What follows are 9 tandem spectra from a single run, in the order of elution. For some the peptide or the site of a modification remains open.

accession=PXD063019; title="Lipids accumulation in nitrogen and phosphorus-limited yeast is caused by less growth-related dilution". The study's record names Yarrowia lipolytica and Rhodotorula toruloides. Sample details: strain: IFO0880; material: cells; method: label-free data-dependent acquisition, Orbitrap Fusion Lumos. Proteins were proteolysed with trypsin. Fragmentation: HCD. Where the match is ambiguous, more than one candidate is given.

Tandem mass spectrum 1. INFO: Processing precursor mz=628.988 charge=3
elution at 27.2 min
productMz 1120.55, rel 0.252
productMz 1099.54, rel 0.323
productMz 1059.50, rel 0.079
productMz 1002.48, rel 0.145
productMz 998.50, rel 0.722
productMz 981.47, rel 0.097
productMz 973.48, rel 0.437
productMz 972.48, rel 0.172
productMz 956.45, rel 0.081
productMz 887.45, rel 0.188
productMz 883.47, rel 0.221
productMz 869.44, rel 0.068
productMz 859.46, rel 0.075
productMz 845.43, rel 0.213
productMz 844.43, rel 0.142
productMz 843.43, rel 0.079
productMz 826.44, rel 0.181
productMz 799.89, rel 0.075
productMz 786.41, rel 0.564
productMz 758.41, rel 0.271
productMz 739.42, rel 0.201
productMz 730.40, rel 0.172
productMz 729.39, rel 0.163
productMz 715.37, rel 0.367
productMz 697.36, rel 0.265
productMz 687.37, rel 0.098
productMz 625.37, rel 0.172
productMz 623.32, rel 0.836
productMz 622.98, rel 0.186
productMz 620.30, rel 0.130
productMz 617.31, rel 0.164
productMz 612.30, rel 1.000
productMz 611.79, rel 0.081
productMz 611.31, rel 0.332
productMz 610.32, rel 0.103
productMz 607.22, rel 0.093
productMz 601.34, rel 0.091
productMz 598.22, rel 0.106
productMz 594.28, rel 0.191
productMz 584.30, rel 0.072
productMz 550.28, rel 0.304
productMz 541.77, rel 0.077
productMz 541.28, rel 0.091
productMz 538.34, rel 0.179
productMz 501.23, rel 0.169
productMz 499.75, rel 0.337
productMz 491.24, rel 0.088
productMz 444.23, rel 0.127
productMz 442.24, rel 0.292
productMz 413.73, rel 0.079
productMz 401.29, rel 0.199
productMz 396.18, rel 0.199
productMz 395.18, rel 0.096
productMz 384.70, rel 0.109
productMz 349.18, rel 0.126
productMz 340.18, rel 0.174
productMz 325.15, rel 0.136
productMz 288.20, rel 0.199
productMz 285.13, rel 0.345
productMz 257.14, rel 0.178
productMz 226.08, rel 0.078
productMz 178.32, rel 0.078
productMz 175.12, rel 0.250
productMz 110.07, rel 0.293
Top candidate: RPLSSSSATN[Deamidated]GSNSHLIR
Match probability: 99%
Modified residues: deamidation on N10; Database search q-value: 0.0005
Peak annotations: 110.07 is H immonium | 175.12 is y1+ | 288.20 is y2+ | 349.18 is b7-H2O++ | 384.70 is b8-H2O++ | 401.29 is y3+ | 413.73 is y7++ | 442.24 is y8++ | 444.23 is b9++ | 491.24 is y9-NH3++ | 499.75 is y9++ | 538.34 is y4+ | 550.28 is y10++ | 610.32 is b6-H2O+ | 611.31 is b6-NH3+ | 620.30 is y12-H2O++ | 622.98 is p-H2O+++ | 625.37 is y5+ | 687.37 is a7+ | 697.36 is b7-H2O+ | 715.37 is b7+ | 739.42 is y6+ | 758.41 is a8+ | 786.41 is b8+ | 826.44 is y7+ | 859.46 is a9+ | 869.44 is b9-H2O+ | 883.47 is y8+ | 887.45 is b9+ | 981.47 is y9-NH3+ | 998.50 is y9+ | 1002.48 is b10+ | 1059.50 is b11+ | 1099.54 is y10+

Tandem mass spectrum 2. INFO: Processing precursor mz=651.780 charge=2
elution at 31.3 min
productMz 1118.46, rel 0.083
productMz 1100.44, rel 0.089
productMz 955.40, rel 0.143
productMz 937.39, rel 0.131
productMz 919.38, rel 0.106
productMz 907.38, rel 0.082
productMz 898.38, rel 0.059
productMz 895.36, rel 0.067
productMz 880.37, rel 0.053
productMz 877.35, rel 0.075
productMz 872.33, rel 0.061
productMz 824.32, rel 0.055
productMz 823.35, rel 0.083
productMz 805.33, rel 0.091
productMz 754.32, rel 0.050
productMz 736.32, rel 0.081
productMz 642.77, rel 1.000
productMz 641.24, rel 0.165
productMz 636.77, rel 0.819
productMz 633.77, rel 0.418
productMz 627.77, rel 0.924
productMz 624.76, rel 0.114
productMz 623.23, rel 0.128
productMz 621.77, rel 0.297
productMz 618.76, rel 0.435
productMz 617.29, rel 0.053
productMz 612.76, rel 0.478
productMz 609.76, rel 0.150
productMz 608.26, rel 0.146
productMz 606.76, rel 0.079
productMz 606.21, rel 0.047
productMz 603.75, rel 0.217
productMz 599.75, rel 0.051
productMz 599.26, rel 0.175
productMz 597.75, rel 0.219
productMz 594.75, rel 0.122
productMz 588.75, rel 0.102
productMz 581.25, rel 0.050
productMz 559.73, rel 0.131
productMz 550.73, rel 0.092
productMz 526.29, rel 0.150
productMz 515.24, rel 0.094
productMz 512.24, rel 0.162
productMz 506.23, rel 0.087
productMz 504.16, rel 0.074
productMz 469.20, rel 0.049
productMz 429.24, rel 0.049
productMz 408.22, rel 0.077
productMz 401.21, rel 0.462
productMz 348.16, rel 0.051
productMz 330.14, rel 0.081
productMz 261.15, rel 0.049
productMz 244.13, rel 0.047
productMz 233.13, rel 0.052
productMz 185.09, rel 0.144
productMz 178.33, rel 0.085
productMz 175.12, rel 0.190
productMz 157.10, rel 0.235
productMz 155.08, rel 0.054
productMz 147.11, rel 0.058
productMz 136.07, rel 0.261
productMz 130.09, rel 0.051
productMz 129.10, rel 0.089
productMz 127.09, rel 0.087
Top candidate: SPYGGSISEPER with an aluminium ion in place of three protons (+23.958 Da); the site is not settled
Match probability: 90%
Peak annotations: 136.07 is Y immonium | 157.10 is a2+ | 175.12 is y1+ | 185.09 is b2+ | 330.14 is b3-H2O+ | 348.16 is b3+ | 401.21 is y3+ | 469.20 is y9-H2O++ | 550.73 is y10-H2O++ | 559.73 is y10++ | 599.75 is y11-NH3++ | 608.26 is y11++ | 623.23 is y5-H2O+ | 641.24 is y5+ | 642.77 is p-H2O++ | 736.32 is y6-H2O+ | 754.32 is y6+ | 823.35 is y7-H2O+ | 880.37 is y8-H2O+ | 898.38 is y8+ | 937.39 is y9-H2O+ | 955.40 is y9+ | 1100.44 is y10-H2O+ | 1118.46 is y10+

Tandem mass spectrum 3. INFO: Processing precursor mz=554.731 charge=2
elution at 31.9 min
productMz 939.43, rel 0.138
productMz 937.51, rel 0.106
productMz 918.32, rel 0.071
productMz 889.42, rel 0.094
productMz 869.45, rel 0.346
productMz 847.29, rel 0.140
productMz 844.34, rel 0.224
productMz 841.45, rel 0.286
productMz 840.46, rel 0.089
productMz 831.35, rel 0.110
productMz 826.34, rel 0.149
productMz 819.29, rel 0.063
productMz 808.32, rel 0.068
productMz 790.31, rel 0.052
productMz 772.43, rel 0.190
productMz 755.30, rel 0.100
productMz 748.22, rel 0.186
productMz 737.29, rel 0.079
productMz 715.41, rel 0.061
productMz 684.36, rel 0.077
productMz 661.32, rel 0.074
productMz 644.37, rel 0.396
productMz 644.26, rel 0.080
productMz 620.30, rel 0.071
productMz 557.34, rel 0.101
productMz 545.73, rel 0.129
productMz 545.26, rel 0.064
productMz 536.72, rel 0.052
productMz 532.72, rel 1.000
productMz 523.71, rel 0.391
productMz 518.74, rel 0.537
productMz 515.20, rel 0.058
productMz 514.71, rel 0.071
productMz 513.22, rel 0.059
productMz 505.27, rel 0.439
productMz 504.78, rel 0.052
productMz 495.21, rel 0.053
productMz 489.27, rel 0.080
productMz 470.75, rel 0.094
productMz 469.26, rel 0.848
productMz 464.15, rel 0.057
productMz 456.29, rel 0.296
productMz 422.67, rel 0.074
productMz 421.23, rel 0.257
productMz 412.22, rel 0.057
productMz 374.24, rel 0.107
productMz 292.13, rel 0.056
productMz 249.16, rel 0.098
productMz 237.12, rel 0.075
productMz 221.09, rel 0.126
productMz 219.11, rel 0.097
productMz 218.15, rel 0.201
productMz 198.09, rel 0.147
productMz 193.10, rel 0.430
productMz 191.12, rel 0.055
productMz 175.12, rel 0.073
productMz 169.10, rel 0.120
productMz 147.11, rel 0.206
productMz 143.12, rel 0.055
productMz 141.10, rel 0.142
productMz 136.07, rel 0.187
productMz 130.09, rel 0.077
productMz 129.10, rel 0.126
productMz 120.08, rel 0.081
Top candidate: TYAEMDGVAK with an aluminium ion in place of three protons (+23.958 Da) (unlocalised)
Match probability: 90%
Peak annotations: 129.10 is y1-H2O+ | 130.09 is y1-NH3+ | 136.07 is Y immonium | 147.11 is y1+ | 218.15 is y2+ | 237.12 is a2+ | 374.24 is y4+ | 422.67 is y8++ | 489.27 is y5+ | 545.73 is p-H2O++ | 620.30 is y6+ | 755.30 is y7-H2O+ | 826.34 is y8-H2O+ | 844.34 is y8+

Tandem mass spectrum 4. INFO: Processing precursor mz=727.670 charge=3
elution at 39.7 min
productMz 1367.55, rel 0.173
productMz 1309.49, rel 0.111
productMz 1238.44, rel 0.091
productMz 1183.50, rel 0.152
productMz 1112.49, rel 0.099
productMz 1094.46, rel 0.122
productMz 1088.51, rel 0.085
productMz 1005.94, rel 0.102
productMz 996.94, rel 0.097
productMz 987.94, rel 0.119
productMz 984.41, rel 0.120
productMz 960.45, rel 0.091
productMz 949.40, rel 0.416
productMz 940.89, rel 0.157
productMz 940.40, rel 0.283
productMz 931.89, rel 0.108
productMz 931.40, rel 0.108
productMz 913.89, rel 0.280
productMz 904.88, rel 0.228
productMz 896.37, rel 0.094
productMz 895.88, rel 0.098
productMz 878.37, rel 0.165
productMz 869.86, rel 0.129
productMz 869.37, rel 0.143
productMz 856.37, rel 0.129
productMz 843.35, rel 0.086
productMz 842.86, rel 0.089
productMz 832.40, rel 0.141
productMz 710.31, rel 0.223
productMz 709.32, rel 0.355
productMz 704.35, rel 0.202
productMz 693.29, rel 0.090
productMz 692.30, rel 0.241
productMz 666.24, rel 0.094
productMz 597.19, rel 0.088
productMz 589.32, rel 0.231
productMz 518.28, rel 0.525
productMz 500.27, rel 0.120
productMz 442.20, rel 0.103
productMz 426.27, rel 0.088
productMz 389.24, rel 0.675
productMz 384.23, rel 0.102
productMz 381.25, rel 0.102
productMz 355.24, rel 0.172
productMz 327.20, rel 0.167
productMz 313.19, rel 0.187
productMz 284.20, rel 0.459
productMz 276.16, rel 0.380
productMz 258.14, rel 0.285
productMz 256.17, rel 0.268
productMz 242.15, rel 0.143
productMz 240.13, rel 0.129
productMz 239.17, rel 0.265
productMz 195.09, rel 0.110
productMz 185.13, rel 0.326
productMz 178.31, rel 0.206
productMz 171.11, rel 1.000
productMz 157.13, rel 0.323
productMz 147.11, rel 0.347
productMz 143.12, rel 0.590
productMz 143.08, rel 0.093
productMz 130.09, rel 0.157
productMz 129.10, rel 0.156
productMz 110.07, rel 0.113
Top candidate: VAIAAANNASDAQQQDAELEK, carrying an aluminium ion in place of three protons (+23.958 Da) at an undetermined site
Match probability: 90%
Peak annotations: 129.10 is y1-H2O+ | 130.09 is y1-NH3+ | 143.08 is AA internal | 143.12 is a2+ | 147.11 is y1+ | 157.13 is AI-CO internal | 171.11 is b2+ | 185.13 is AI internal | 256.17 is AIA internal | 258.14 is y2-H2O+ | 276.16 is y2+ | 284.20 is b3+ | 327.20 is AIAA internal | 355.24 is b4+ | 389.24 is y3+ | 426.27 is b5+ | 500.27 is y4-H2O+ | 518.28 is y4+ | 589.32 is y5+ | 693.29 is y12++ | 704.35 is y6+ | 832.40 is y7+ | 842.86 is y15++ | 869.37 is y16-H2O++ | 869.86 is y16-NH3++ | 878.37 is y16++ | 904.88 is y17-H2O++ | 913.89 is y17++ | 940.40 is y18-H2O++ | 940.89 is y18-NH3++ | 949.40 is y18++ | 960.45 is y8+ | 996.94 is y19-H2O++ | 1005.94 is y19++ | 1088.51 is y9+ | 1367.55 is y12-H2O+

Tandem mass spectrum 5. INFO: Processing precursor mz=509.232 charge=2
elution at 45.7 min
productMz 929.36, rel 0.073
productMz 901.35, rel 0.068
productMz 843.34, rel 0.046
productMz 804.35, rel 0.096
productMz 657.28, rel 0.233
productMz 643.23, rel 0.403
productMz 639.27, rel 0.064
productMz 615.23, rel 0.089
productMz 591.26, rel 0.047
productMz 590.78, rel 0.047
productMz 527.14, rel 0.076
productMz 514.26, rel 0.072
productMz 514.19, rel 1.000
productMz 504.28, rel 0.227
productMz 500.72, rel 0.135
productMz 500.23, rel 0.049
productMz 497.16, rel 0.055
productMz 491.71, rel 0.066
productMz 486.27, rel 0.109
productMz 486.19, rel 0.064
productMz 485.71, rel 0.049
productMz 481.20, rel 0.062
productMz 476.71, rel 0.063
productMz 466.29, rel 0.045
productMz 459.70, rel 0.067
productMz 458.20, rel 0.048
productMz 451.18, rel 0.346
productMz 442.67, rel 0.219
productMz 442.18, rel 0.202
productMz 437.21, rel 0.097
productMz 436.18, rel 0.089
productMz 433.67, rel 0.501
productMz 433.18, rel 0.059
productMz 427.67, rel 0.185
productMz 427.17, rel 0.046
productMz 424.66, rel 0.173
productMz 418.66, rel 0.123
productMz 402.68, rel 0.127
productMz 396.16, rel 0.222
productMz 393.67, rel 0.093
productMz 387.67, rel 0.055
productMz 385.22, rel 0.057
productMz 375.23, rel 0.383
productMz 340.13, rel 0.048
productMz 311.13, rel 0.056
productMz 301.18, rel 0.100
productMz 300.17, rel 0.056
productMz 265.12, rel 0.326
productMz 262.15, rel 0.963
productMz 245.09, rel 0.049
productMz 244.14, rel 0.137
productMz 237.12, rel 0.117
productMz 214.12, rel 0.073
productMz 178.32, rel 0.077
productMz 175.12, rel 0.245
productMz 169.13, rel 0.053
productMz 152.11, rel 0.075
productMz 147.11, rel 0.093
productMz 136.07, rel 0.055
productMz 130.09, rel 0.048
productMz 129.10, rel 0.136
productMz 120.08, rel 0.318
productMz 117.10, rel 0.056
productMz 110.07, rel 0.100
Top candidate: VNFEELSR plus an aluminium ion in place of three protons (+23.958 Da), site not determined
Match probability: 90%
Peak annotations: 120.08 is F immonium | 175.12 is y1+ | 214.12 is b2+ | 244.14 is y2-H2O+ | 262.15 is y2+ | 375.23 is y3+ | 393.67 is y6-H2O++ | 402.68 is y6++ | 451.18 is y7-NH3++ | 459.70 is y7++ | 486.19 is a4+ | 486.27 is y4-H2O+ | 497.16 is b4-NH3+ | 500.23 is p-H2O++ | 500.72 is p-NH3++ | 504.28 is y4+ | 514.19 is b4+ | 615.23 is a5+ | 639.27 is y5-H2O+ | 643.23 is b5+ | 657.28 is y5+ | 804.35 is y6+ | 843.34 is b7+ | 901.35 is y7-NH3+

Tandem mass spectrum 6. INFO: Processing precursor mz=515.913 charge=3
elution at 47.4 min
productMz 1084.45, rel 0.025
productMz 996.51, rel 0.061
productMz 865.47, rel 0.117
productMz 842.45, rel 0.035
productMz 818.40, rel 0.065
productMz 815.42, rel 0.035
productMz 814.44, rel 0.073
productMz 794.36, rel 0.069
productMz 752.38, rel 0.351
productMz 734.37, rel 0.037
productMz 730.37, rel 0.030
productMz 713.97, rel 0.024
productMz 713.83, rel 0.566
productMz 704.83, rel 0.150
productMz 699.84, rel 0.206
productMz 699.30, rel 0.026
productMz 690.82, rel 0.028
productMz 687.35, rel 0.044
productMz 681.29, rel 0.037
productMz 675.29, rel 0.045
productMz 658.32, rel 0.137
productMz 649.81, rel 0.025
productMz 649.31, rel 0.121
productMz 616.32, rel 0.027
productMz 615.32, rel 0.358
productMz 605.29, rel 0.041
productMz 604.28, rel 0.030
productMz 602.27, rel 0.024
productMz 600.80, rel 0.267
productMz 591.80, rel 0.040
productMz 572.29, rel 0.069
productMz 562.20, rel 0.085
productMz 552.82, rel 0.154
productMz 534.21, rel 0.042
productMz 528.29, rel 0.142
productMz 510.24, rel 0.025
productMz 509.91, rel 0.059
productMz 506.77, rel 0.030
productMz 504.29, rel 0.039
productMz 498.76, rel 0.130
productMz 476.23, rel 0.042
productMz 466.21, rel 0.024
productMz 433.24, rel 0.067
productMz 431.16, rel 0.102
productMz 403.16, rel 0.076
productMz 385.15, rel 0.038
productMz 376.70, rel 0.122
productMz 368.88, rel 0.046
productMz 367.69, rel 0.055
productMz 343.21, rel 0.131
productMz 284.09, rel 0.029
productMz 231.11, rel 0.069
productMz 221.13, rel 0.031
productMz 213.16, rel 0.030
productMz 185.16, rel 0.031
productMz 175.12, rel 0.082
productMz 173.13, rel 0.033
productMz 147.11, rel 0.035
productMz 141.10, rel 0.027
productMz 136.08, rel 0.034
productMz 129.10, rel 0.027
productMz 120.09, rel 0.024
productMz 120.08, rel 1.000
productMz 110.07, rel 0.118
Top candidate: FT[Dehydrated]DGFMLHSGQPAR
Match probability: 70%
Not ruled out: FTD[Dehydrated]GFMLHSGQPAR - 20%
The peaks do not settle the modification site.
Peak annotations (best match): 110.07 is H immonium | 120.08 is F immonium | 175.12 is y1+ | 231.11 is b2+ | 343.21 is y3+ | 367.69 is y7-H2O++ | 376.70 is y7++ | 385.15 is b4-H2O+ | 403.16 is b4+ | 433.24 is y8++ | 466.21 is b8++ | 498.76 is y9++ | 509.91 is p-H2O+++ | 510.24 is p-NH3+++ | 528.29 is y5+ | 572.29 is y10++ | 591.80 is y11-H2O++ | 600.80 is y11++ | 602.27 is b11++ | 615.32 is y6+ | 649.31 is y12-H2O++ | 649.81 is y12-NH3++ | 658.32 is y12++ | 690.82 is y13-H2O++ | 699.84 is y13++ | 734.37 is y7-H2O+ | 752.38 is y7+ | 794.36 is b7+ | 865.47 is y8+ | 996.51 is y9+

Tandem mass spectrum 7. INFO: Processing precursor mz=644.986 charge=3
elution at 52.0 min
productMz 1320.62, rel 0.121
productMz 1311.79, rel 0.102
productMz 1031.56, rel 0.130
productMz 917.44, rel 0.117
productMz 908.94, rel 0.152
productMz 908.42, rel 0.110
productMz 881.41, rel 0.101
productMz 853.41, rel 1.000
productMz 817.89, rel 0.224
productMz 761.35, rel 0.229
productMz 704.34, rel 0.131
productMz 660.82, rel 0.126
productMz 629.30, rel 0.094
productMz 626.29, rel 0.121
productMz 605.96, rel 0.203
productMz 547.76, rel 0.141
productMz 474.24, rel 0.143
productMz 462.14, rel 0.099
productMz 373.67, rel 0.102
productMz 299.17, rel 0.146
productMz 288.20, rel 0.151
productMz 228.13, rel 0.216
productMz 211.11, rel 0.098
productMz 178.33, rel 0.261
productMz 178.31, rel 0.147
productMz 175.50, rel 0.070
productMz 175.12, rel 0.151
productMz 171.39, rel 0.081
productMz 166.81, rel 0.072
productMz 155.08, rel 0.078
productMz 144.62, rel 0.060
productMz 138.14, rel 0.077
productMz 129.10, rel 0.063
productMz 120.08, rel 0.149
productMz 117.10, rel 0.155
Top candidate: VQAINSPEHYDYVELR
Match probability: 99%
Modified residues: none; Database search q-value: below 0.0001
Peak annotations: 175.12 is y1+ | 211.11 is b2-NH3+ | 228.13 is b2+ | 288.20 is y2+ | 299.17 is b3+ | 547.76 is y8++ | 660.82 is y10++ | 704.34 is y11++ | 761.35 is y12++ | 817.89 is y13++ | 853.41 is y14++ | 908.42 is y15-H2O++ | 908.94 is y15-NH3++ | 917.44 is y15++ | 1320.62 is y10+

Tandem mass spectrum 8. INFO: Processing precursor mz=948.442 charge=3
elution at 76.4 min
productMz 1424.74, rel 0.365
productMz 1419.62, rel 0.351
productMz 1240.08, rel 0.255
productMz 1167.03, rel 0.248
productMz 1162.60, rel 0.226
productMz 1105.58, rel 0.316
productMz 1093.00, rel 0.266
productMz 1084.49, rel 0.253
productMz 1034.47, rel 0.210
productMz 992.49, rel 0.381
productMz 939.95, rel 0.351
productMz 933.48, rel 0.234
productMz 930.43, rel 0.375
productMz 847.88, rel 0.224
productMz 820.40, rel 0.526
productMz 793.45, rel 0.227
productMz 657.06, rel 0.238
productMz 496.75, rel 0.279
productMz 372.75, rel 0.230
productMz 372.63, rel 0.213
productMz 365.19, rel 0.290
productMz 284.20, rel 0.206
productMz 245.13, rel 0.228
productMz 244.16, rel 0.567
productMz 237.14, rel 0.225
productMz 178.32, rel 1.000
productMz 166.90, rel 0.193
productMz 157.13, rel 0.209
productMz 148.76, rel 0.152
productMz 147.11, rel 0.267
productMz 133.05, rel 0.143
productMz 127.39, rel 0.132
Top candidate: VHGAPPFTGGAIGYVGYDC[Trioxidation]IHYFEPK
Match probability: 40%
Not ruled out: none of these - 60%
Peak annotations: 147.11 is y1+ | 237.14 is b2+ | 244.16 is y2+ | 365.19 is b4+ | 496.75 is b11++ | 820.40 is y6+ | 933.48 is y7+ | 992.49 is b11+ | 1084.49 is y8+ | 1105.58 is b12+ | 1162.60 is b13+ | 1240.08 is y22++ | 1419.62 is y11+ | 1424.74 is b15+

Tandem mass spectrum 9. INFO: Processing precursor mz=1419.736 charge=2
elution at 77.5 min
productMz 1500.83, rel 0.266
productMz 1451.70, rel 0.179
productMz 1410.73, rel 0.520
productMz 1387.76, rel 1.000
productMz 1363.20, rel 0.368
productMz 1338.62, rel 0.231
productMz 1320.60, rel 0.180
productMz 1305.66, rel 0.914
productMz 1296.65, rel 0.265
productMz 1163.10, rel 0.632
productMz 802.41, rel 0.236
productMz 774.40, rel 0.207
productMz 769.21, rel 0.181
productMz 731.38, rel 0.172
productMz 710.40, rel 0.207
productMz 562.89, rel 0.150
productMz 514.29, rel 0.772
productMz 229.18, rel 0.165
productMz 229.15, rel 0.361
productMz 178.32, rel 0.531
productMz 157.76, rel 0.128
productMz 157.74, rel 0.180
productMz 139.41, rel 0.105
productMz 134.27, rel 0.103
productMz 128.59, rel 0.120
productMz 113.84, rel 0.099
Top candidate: LPQSGFTAGNTTYLPRPTPEPVPSTPL
Match probability: 90%
Modified residues: none; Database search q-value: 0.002
Peak annotations: 229.15 is y2+ | 514.29 is y5+ | 710.40 is y7+ | 731.38 is b7+ | 802.41 is b8+ | 1163.10 is b22++ | 1296.65 is b25-H2O++ | 1305.66 is b25++ | 1320.60 is b13-H2O+ | 1338.62 is b13+ | 1363.20 is y26++ | 1387.76 is y13+ | 1410.73 is p-H2O++ | 1451.70 is b14+ | 1500.83 is y14+